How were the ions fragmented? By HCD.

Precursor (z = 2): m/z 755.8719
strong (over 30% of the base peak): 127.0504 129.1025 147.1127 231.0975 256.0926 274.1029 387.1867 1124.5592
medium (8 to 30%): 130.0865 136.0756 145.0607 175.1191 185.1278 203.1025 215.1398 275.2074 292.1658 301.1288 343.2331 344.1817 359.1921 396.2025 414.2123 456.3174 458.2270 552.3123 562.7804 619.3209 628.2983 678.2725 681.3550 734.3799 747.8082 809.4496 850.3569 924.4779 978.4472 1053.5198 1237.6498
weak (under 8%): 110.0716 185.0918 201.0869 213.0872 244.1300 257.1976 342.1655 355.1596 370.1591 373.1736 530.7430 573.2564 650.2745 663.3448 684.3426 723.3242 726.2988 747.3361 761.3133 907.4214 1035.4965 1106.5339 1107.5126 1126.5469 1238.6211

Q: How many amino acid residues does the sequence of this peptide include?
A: Residue count: 12.

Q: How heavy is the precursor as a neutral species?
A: M = (m/z − 1.00728) × 2 = 1509.729 Da.

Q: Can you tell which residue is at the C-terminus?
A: K = lysine.

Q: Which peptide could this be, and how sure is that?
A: [Carbamyl]-TELAEDKENYKK
How sure: 0.99

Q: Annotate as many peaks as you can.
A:
* 147.11 = y1
* 275.21 = y2
* 552.31 = y4
* 681.36 = y5
* 809.45 = y6
* 924.48 = y7
* 1053.52 = y8
* 1124.56 = y9
* 562.78 = y9^2
* 1237.65 = y10
* 619.32 = y10^2
* 145.06 = b1
* 274.10 = b2
* 387.19 = b3
* 458.23 = b4
* 129.10 = y1-H2O
* 130.09 = y1-NH3
* 257.20 = y2-H2O
* 663.34 = y5-H2O
* 256.09 = b2-H2O
* 359.19 = a3
* 185.13 = int LA
* 201.09 = int AE
* 244.13 = int DK
* 292.17 = int YK
* 355.16 = int EDK-H2O
* 373.17 = int EDK
* 136.08 = Y immonium